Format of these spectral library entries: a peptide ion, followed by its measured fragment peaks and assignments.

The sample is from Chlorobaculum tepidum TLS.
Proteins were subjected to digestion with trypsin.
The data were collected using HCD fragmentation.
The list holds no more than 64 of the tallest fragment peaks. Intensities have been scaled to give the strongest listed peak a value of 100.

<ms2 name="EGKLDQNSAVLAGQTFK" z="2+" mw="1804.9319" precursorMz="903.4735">
<productMz>184.990 185.128 186.088 186.123 225.076 262.140 269.126 294.182 297.155 312.130 330.891 357.211 391.802 395.232 409.120 410.241 413.203 428.251 518.526 562.297 580.311 606.312 651.348 658.342 671.217 671.327 764.429 839.467 859.429 859.522 863.500 885.523 1002.614 1002.809 1002.933</productMz>
<intensity>21 38 24 39 24 26 26 61 25 34 23 24 23 42 34 83 28 48 27 39 100 34 72 26 38 27 59 39 24 26 29 31 31 30 39</intensity>
<label>"" "internal LA" "internal GQ" "internal GK" "" "" "" "y2" "b3-H2O" "" "" "internal KLD" "" "y3" "" "b4-H2O" "" "b4" "" "y5-H2O" "y5" "" "y6" "" "" "" "y7" "" "" "" "y8" "" "" "" ""</label>
</ms2>
Estimated confidence: 0.99